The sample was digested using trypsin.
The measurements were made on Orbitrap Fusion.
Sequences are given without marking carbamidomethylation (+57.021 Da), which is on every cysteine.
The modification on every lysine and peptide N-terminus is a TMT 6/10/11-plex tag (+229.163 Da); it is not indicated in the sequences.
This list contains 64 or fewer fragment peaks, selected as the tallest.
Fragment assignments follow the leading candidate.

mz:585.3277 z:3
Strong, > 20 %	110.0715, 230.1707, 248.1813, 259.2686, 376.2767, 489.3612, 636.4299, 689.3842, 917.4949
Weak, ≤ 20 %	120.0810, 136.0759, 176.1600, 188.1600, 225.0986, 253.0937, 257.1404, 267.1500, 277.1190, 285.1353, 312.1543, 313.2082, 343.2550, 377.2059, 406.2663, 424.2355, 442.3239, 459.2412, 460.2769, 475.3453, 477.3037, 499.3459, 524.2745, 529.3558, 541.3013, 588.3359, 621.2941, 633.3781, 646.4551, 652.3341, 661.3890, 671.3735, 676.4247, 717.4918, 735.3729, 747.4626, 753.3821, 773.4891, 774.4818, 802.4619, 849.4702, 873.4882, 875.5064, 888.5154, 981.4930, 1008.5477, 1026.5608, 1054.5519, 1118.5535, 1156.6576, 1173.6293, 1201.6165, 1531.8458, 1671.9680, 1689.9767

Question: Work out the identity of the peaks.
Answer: 376.2767 is y1 +K, 489.3612 is y2 +L, 636.4299 is y3 +F, 773.4891 is y4 +H, 888.5154 is y5 +D, 377.2059 is b1 +M(ox), 524.2745 is b2 +F, 652.3341 is b3 +Q, 753.3821 is b4 +T, 981.4930 is b6 +LD, 1118.5535 is b7 +H, 460.2769 is b2-CH4SO, 588.3359 is b3-CH4SO, 689.3842 is b4-CH4SO, 735.3729 is b4-H2O, 917.4949 is b6-CH4SO, 1054.5519 is b7-CH4SO, 1201.6165 is b8-CH4SO, 110.0715 is imm(H), 120.0810 is imm(F), 230.1707 is whole tag

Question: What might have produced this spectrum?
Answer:
- M(ox)FQTLDHFLK (high)

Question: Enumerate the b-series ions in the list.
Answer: b1, b2, b3, b4, b6 and b7.

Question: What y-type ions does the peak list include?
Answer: y1, y2, y3, y4 and y5.

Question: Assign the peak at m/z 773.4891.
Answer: m/z 773.4891: y4, the last 4 residues (HFLK), charge 1+.

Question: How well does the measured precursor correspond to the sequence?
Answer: Against the calculated m/z of 585.3286, the error is -1.5 ppm.